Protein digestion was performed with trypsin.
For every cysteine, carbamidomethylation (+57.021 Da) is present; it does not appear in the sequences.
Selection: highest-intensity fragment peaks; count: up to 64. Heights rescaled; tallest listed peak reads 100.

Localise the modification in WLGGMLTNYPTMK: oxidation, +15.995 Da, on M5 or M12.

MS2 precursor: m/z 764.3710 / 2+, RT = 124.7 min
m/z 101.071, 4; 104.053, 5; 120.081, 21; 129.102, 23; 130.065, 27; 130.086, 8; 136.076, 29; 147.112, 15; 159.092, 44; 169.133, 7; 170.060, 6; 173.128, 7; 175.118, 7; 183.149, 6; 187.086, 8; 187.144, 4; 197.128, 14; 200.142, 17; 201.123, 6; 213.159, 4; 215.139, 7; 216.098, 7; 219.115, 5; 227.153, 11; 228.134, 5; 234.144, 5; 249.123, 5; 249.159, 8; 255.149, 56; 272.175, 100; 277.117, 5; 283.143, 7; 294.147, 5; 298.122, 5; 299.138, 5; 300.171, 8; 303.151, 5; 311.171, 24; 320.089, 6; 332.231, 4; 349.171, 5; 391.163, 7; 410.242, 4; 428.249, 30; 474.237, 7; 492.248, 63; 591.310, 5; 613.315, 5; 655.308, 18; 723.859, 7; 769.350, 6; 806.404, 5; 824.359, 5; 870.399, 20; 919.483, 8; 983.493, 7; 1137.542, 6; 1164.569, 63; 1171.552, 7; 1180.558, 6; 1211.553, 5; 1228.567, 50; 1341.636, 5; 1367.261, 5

Take y4 at 492.248, y5 at 655.308 and y7 at 870.399: this evidence fits M12 and not M5. The modification is assigned to M12: WLGGMLTNYPTM[Oxidation]K.

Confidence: 99%
Assignments: 104.053 (imm M), 129.102 (y1-H2O), 130.086 (y1-NH3), 136.076 (imm Y), 147.112 (y1), 159.092 (imm W), 187.144 (LT-CO internal), 197.128 (LT-H2O internal), 215.139 (LT internal), 216.098 (TN internal), 228.134 (LGG internal), 272.175 (a2), 277.117 (y2-NH3), 294.147 (y2), 300.171 (b2), 428.249 (y4-CH4SO), 474.237 (y4-H2O), 492.248 (y4), 591.310 (y5-CH4SO), 655.308 (y5), 769.350 (y6), 806.404 (y7-CH4SO), 870.399 (y7), 919.483 (y8-CH4SO), 983.493 (y8), 1164.569 (y11-CH4SO), 1171.552 (y10), 1211.553 (y11-NH3), 1228.567 (y11), 1341.636 (y12)